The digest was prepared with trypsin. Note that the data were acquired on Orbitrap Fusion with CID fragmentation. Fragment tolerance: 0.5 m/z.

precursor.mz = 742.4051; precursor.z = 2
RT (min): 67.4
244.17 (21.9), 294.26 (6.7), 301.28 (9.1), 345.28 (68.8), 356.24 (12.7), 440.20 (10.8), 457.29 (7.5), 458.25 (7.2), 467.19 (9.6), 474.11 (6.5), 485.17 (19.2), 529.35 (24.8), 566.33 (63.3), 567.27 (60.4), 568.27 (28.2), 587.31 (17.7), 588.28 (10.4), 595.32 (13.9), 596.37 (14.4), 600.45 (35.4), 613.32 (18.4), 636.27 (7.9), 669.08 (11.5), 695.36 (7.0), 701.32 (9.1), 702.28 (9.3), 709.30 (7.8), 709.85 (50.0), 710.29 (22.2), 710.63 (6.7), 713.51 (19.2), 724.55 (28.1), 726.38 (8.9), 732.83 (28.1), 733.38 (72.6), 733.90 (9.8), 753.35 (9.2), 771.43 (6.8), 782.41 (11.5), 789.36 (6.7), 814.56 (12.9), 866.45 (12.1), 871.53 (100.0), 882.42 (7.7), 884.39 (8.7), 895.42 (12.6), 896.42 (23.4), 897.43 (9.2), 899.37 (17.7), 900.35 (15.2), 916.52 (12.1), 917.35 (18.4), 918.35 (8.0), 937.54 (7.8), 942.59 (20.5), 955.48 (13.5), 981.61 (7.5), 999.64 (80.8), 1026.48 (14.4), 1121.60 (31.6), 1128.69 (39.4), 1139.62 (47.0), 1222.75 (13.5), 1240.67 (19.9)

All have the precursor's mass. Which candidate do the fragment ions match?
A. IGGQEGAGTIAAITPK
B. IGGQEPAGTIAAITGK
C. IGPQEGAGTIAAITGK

Option A. Matched fragment ions of the b and y series: 20 for A, 5 for B and 1 for C.

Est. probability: 99%
Peak annotations: 244.17: y2, 345.28: y3, 356.24: b4, 457.29: a5, 467.19: b5-H2O, 485.17: b5, 529.35: y5, 595.32: b7-H2O, 596.37: b7-NH3, 600.45: y6, 613.32: b7, 695.36: y7-H2O, 713.51: y7, 733.38: precursor-H2O 2+, 753.35: b9-H2O, 771.43: b9, 814.56: y8, 866.45: b10-H2O, 871.53: y9, 884.39: b10, 937.54: b11-H2O, 942.59: y10, 955.48: b11, 981.61: y11-H2O, 999.64: y11, 1026.48: b12, 1121.60: b13-H2O, 1128.69: y12, 1139.62: b13, 1222.75: b14-H2O, 1240.67: b14